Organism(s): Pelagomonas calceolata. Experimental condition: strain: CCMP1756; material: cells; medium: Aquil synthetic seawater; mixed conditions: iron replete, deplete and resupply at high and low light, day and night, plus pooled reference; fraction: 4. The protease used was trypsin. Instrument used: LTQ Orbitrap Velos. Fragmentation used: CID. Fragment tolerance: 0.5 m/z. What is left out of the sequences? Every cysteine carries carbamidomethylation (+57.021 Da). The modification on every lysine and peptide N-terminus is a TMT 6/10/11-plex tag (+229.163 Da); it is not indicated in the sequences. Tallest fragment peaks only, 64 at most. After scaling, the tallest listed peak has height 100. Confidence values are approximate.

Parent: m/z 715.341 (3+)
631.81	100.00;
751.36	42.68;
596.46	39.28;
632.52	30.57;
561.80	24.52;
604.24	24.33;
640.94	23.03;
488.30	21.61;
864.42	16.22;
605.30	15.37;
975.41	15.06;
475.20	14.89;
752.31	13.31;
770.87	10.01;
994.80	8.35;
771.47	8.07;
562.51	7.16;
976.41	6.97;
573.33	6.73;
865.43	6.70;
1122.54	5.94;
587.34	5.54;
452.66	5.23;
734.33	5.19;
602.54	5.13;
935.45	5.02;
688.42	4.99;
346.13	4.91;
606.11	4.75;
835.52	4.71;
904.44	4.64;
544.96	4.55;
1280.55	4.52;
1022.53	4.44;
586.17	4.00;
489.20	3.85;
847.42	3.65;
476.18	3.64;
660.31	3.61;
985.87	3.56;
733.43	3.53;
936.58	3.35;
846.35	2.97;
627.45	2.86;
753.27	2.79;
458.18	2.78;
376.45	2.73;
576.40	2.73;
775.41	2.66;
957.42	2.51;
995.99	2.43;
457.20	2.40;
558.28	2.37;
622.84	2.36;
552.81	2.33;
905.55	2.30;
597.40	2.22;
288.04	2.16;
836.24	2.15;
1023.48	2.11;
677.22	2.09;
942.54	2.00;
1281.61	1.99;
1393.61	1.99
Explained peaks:
346.13	y3 +NGR
475.20	y4 +E
604.24	y5 +E
751.36	y6 +F
864.42	y7 +L
935.45	y8 +A
1022.53	y9 +S
573.33	b5
660.31	b6 +S
775.41	b7 +D
904.44	b8 +E
975.41	b9 +A
488.30	b9 2+
1122.54	b10 +F
561.80	b10 2+
1280.55	b12 +SA
640.94	b12 2+
1393.61	b13 +L
770.87	b14 2+ +F
835.52	b15 2+ +E
457.20	y4-H2O
458.18	y4-NH3
586.17	y5-H2O
587.34	y5-NH3
846.35	y7-H2O
847.42	y7-NH3
552.81	b10-H2O 2+
596.46	b11-H2O 2+
631.81	b12-H2O 2+
688.42	b13-H2O 2+
476.18	y4 isotope
752.31	y6 isotope
865.43	y7 isotope
905.55	b8 isotope
936.58	y8 isotope
1023.48	y9 isotope
1281.61	b12 isotope
Suggested sequence: GTGGASDEAFSALFEENGR
Probability: 99%
Modifications: only the fixed ones
Elemental formula: C88[13C]4H139N24[15N]O34
Share of listed intensity explained: 76%
Bond coverage: 12 of 18
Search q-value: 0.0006
Taxon: Pelagomonas calceolata
Precursor neutral mass: 2143.001 Da
Order not fixed by the main ion series: G1-A5, N17-R19